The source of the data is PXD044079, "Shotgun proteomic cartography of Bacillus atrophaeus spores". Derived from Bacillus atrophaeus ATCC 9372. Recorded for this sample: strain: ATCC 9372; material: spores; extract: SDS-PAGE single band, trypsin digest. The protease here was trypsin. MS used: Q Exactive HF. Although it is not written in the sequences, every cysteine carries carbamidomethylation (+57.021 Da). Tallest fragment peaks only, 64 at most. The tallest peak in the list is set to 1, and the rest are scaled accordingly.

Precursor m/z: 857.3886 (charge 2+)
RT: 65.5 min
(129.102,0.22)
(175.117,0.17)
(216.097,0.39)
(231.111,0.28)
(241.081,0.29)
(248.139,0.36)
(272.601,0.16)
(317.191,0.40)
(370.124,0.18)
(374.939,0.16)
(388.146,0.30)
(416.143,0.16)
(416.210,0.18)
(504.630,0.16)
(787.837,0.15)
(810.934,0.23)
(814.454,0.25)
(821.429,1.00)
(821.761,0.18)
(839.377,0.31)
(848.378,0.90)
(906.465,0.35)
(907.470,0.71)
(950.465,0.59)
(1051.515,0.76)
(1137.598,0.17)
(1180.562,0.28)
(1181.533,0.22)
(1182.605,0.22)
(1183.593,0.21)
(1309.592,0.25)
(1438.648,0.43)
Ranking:
* QFEEETEGGNYIAAR	confident, 99%
PTMs: none
Formula: C73H108N20O28
Precursor error: -0.9 ppm
Bond coverage: 8 of 14
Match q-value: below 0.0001
Neutral mass: 1712.763 Da
Residues the ladder does not order: Q1-F2, G8-I12
Fragment annotation: {"y1": 175.12, "y3": 317.19, "y8": 821.43, "y9": 950.47, "y10": 1051.52, "y11": 1180.56, "y12": 1309.59, "y13": 1438.65, "b3-17": 388.15, "a2": 248.14, "parent-18^2+": 848.38}